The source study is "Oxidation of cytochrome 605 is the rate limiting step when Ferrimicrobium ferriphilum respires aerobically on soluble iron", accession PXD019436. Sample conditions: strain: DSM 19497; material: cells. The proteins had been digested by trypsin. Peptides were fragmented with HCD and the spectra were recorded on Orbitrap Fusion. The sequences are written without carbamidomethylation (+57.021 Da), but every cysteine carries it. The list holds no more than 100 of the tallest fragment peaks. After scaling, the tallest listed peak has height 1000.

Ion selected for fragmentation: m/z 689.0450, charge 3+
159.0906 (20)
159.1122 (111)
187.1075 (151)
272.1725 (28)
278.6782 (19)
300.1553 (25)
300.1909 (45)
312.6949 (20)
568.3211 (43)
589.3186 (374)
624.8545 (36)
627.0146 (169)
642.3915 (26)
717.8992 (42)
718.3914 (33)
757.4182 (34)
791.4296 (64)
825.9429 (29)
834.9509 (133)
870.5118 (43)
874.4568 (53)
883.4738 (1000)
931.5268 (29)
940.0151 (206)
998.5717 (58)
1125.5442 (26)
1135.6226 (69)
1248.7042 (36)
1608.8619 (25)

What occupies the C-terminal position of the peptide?
Arginine, symbol R.

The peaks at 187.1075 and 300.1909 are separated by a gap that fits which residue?
The interval measures 113.0834 and matches leucine or isoleucine (L/I), residue mass 113.0841.

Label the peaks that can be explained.
y_2 +PR (272.1725) | y_5 +EIK (642.3915) | y_6 +D (757.4182) | y_7 +I (870.5118) | y_8 +Q (998.5717) | y_9 +H (1135.6226) | y_9^2 (568.3211) | y_10 +L (1248.7042) | y_10^2 (624.8545) | y_11^2 +W (717.8992) | y_12^2 +F (791.4296) | y_13^2 +S (834.9509) | y_14^2 +P (883.4738) | y_15^2 +L (940.0151) | y_15^3 (627.0146) | b_2 +SV (187.1075) | b_3 +L (300.1909) | y_5-18^2 (312.6949) | y_13-18^2 (825.9429) | y_14-18^2 (874.4568) | b_10-18^2 (589.3186) | a_2 (159.1122) | imm W (159.0906)

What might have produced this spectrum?
SVLPSFWLHQIDEIKPR 0.99